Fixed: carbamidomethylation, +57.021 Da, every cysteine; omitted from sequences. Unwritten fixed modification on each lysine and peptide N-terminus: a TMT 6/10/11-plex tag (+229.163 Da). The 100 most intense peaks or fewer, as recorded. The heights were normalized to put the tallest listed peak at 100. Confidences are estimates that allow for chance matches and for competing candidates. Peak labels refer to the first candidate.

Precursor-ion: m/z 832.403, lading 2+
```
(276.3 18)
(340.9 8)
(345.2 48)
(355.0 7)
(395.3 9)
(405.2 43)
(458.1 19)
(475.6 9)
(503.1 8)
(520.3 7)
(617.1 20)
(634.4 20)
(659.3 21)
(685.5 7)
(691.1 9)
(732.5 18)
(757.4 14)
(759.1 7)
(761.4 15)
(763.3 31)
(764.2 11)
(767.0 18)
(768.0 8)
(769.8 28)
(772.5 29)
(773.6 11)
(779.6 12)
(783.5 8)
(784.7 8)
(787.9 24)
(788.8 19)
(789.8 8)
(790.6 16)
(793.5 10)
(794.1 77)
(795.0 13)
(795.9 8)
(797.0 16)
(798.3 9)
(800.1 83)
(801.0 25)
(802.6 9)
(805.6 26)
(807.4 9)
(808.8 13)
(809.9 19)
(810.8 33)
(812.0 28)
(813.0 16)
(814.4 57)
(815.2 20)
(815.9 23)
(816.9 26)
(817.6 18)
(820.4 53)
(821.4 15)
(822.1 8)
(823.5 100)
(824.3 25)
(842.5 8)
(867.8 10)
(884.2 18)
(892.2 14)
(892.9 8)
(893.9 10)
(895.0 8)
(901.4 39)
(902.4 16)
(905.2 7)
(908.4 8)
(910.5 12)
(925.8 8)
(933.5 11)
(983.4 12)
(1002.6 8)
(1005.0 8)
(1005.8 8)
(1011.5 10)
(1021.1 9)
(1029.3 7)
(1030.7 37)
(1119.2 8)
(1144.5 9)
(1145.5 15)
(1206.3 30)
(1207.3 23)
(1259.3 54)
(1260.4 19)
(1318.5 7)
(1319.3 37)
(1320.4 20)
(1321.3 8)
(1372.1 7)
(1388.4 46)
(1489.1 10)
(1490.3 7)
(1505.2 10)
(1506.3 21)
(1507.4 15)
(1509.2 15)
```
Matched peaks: y2+ 276.3 | b1+ 345.2 | y3+ 405.2 | b2+ 458.1 | y4+ 520.3 | y5-NH3+ 617.1 | y5+ 634.4 | b4+ 659.3 | y6+ 763.3 | y6+ iso1 764.2 | b5+ 772.5 | b5+ iso1 773.6 | parent-H2O++ 823.5 | y7+ 892.2 | b6+ 901.4 | b6+ iso1 902.4 | b7+ 1030.7 | b8+ 1144.5 | y10+ 1206.3 | y10+ iso1 1207.3 | y11+ 1319.3 | y11+ iso1 1320.4 | b10+ 1388.4
Best match: DISNLEENDETR
Estimated probability: 0.99
Other candidates: n/a
Elemental formula: C64[13C]4H111N18[15N]O29 | Bond coverage: 9 of 11 | Stretches of unproven order: S3-N4, T11-R12

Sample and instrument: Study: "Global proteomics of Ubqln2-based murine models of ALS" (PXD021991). Species in the dataset: Homo sapiens and Mus musculus. The sample: material: hippocampus; tmt channels: Ubqln2 knockout and wild type littermates mixed; method: TMT10-plex SPS-MS3, Orbitrap Fusion; fraction: 4. Proteolysis was carried out with trypsin. Dissociation method: CID. MS2 resolution: low (0.5 m/z tolerance).